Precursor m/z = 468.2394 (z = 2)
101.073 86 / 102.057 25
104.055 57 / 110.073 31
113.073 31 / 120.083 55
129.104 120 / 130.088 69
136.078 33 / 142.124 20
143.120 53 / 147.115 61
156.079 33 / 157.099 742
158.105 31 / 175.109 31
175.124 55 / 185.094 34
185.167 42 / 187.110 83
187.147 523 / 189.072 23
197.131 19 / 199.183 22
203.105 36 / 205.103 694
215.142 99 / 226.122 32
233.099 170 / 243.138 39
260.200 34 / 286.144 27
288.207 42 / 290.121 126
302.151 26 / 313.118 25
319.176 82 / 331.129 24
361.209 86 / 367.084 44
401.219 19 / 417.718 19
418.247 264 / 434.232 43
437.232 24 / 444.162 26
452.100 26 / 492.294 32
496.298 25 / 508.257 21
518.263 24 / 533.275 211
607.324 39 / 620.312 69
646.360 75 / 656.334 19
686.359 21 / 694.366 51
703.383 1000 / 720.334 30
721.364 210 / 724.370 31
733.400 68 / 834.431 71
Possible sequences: {"TMGLDVGSR": 0.99}
Chemical formula: C37H66N12O14S
Matched intensity: 60%
Backbone bonds with an ion: 6 of 8
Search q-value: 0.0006
Source protein: Putative pre-16S rRNA nuclease (ruvX, A0AAW9K9L0)
Location: 3-11
Species: Carnobacterium maltaromaticum
Neutral mass: 934.464 Da
Order taken from the database: G7-R9
Labelled peaks:
104.06  immonium M
129.10  internal VG-CO
157.10  internal VG
189.07  internal MG
205.10  a2+
233.10  b2+
286.14  internal GLD
290.12  b3+
302.15  y3-NH3+
319.18  y3+
401.22  y4-NH3+
417.72  y8++
418.25  y4+
533.28  y5+
646.36  y6+
686.36  y7-NH3+
703.38  y7+
834.43  y8+

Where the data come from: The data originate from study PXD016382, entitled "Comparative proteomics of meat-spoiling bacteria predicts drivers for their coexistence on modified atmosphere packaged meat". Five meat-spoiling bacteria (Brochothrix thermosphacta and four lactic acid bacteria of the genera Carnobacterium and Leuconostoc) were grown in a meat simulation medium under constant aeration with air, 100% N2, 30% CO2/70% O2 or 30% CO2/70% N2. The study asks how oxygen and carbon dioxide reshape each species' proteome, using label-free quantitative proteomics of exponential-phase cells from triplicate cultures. Sample conditions: material: bacterial cells; medium: meat simulation medium; time: exponential growth phase. The digestion used trypsin. Spectra from Q Exactive HF-X, fragmentation method HCD.